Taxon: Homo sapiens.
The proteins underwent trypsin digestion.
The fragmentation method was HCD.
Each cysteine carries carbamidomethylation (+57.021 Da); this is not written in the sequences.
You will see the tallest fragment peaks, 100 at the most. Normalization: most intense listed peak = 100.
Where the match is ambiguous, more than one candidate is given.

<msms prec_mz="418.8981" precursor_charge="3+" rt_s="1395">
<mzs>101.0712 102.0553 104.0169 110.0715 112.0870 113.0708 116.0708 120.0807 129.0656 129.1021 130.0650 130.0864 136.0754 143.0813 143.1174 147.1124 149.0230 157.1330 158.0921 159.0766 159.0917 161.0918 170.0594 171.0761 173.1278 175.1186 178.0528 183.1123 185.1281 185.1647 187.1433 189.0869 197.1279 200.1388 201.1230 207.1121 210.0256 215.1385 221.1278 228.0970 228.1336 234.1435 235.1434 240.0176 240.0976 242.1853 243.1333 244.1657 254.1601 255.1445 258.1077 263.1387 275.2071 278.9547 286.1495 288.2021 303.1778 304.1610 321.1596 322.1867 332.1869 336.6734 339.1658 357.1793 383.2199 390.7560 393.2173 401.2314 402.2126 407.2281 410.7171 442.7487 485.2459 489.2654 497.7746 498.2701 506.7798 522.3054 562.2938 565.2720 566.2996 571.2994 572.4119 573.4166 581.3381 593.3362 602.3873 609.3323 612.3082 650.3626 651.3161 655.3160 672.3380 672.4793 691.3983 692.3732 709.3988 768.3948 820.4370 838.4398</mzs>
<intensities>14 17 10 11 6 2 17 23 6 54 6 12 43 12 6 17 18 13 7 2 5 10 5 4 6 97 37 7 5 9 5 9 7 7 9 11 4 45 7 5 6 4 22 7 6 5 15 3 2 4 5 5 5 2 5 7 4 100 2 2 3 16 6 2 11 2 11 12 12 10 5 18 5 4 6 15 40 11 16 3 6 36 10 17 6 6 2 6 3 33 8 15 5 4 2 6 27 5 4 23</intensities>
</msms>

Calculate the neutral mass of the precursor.
1253.672 Da [(m/z − 1.00728) × 3].

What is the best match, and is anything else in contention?
LEQVLPRDER - firm

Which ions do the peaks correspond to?
y2 304.1610, y1 175.1186, a2 215.1385, y8++ 506.7798, y9++ 571.2994, y7++ 442.7487, imm E 102.0553, y9-H2O++ 562.2938, y5++ 336.6734, y8-NH3++ 498.2701, y5-NH3 655.3160, b2 243.1333, imm Q 101.0712, y6++ 393.2173, y1-NH3 158.0921, y8-H2O++ 497.7746, imm R-NH3 112.0870, y5 672.3380, y2-H2O 286.1495, y6-NH3 768.3948

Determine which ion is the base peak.
The peak at m/z 304.1610 belongs to y2, i.e. the last 2 residues (ER), charge 1+.